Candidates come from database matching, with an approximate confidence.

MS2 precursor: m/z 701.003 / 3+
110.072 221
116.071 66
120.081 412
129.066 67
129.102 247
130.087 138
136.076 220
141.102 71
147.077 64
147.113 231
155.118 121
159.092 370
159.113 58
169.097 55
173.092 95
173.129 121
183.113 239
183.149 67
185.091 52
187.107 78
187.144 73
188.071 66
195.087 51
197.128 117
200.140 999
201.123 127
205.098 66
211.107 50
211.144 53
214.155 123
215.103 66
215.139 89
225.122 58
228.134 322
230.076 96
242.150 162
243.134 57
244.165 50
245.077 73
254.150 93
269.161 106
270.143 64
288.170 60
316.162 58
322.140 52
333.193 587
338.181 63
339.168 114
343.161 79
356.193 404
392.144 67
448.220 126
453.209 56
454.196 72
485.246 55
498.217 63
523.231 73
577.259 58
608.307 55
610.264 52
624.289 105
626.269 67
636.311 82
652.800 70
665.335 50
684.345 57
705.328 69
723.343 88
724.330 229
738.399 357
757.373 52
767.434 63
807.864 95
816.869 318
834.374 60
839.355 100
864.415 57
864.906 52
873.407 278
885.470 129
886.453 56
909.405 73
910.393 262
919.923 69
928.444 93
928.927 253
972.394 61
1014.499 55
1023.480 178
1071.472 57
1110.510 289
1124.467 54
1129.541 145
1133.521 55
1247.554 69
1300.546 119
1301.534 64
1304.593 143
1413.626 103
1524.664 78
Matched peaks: 147.113 is y1 +K, 333.193 is y2 +W, 448.220 is y3 +D, 577.259 is y4 +E, 724.330 is y5 +F, 839.355 is y6 +D, 910.393 is y7 +A, 1023.480 is y8 +I, 1110.510 is y9 +S, 624.289 is y10++ +H, 1304.593 is y11 +G, 652.800 is y11++, 816.869 is y15++, 873.407 is y16++ +L, 228.134 is b2 +NL, 356.193 is b3 +Q, 129.102 is y1-H2O, 130.087 is y1-NH3, 316.162 is y2-NH3, 807.864 is y15-H2O++, 928.927 is y17-NH3++, 211.107 is b2-NH3, 338.181 is b3-H2O, 339.168 is b3-NH3, 200.140 is a2, 173.129 is internal SI-CO, 183.113 is internal SI-H2O, 187.107 is internal DV-CO, 195.087 is internal GH, 201.123 is internal SI, 214.155 is internal LQ-CO, 215.103 is internal DV, 230.076 is internal GGD, 242.150 is internal LQ, 245.077 is internal ED, 343.161 is internal LGGD, 392.144 is internal DFE, 110.072 is H immonium, 120.081 is F immonium, 159.092 is W immonium
Suggested sequence: NLQLGGDVGHSIADFEDWK
How sure: near certain, 99%
Close rivals: none
Modified residues: none
Protein match: Protein EAP1 (EAP1, P36041)
Location: 217-235
Species: Saccharomyces cerevisiae
Precursor neutral mass: 2099.987 Da
Order not fixed by the main ion series: N1-L2, G5-V8

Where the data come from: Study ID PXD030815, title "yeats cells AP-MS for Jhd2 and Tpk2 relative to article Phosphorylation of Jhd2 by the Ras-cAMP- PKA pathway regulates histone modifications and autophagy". Organism of origin: Saccharomyces cerevisiae. Conditions of this sample: material: affinity-purified protein complexes from cell lysate; medium: YPD rich medium; time: grown to OD600 1.0; extract: anti-FLAG or IgG bead affinity purification, on-bead trypsin digest. Enzymatic digestion was performed using trypsin. Instrument used: Q Exactive HF. Fragmentation used: HCD.